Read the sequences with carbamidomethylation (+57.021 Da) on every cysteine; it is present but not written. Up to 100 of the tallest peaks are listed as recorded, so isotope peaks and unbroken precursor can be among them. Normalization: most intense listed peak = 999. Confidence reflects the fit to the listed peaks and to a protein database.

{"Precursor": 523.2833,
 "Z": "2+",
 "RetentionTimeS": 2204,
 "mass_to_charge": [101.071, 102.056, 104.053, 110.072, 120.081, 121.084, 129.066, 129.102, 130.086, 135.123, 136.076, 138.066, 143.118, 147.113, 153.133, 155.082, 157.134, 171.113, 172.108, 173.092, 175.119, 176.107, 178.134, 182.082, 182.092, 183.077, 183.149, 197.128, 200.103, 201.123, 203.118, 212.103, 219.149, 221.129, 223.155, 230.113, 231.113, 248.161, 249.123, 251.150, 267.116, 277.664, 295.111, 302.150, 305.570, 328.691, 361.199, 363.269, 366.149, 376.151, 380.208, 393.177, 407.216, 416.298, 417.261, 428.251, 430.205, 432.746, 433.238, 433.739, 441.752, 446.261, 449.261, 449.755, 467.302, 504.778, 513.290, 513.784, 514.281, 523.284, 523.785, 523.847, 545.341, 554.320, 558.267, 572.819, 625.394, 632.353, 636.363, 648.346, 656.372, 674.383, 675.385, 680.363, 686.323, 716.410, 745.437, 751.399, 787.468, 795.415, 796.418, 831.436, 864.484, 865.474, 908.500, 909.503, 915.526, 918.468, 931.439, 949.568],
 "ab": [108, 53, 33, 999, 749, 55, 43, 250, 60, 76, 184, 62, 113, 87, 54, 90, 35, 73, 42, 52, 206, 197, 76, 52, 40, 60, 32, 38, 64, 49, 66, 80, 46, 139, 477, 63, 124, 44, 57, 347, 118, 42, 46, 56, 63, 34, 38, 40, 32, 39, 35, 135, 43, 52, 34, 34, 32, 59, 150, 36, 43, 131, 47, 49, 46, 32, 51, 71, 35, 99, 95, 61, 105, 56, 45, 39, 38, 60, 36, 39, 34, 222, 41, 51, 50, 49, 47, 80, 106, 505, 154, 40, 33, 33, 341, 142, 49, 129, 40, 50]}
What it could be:
1. HLFRVPNY	0.98
Calculated monoisotopic mass: 1044.5505 Da | Backbone bonds with an ion: 6 of 7 | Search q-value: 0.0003 | Measured neutral mass: 1044.552 Da | Peptide ends: one end was not made by the enzyme
Assigned peaks:
| m/z | ion |
|---|---|
| 110.07 | H immonium |
| 120.08 | F immonium |
| 121.08 | F immonium iso1 |
| 136.08 | Y immonium |
| 182.08 | y(1)+ |
| 197.13 | int. VP |
| 212.10 | int. PN |
| 223.16 | a(2)+ |
| 251.15 | b(2)+ |
| 277.66 | b(4)++ |
| 376.15 | y(3)-NH3+ |
| 380.21 | b(3)-H2O+ |
| 393.18 | y(3)+ |
| 417.26 | int. LFR |
| 432.75 | b(7)++ |
| 523.28 | p++ |
| 523.79 | p++ iso1 |
| 554.32 | b(4)+ |
| 636.36 | b(5)-NH3+ |
| 648.35 | y(5)+ |
| 795.42 | y(6)+ |
| 796.42 | y(6)+ iso1 |
| 864.48 | b(7)+ |
| 908.50 | y(7)+ |
| 909.50 | y(7)+ iso1 |

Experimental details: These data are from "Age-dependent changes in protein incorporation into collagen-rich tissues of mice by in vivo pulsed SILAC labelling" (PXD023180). Taxonomy: Mus musculus. Recorded for this sample: treatment: pulsed SILAC heavy lysine diet. Proteins were subjected to digestion with trypsin. The spectra were recorded with HCD fragmentation.